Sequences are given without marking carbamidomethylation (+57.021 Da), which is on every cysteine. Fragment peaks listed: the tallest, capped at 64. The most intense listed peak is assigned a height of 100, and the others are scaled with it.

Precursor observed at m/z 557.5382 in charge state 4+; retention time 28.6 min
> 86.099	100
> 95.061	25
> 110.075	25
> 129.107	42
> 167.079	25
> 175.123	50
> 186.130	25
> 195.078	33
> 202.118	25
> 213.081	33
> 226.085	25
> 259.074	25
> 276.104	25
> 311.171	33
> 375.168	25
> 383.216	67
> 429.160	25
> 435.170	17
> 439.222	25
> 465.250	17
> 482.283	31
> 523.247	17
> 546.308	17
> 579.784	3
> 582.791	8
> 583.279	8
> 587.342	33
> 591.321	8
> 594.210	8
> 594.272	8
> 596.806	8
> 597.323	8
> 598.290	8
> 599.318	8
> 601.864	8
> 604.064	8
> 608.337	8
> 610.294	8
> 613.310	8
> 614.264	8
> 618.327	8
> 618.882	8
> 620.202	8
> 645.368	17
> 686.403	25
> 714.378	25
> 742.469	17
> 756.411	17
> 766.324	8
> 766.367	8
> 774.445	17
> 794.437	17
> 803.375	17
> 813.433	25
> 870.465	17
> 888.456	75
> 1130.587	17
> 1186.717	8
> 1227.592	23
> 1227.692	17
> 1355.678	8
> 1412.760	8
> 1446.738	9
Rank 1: QQVM[+15.9949]QIAGKPSTEVTMVHAR, very strong
PTMs: oxidation on M4; Monoisotopic mass: 2226.1249 Da; Precursor mass error: -0.5 ppm
Labelled peaks: 86.099: imm(L/I), 175.123: y1+, 375.168: int. QVM[+15.9949], 383.216: y3+, 465.250: y4-NH3+, 482.283: y4+, 613.310: y5+, 614.264: b5-NH3+, 714.378: y6+, 813.433: y7+, 1130.587: y10+, 1227.592: y11+, 1355.678: y12+, 1412.760: y13+

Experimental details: Proteins were digested with trypsin.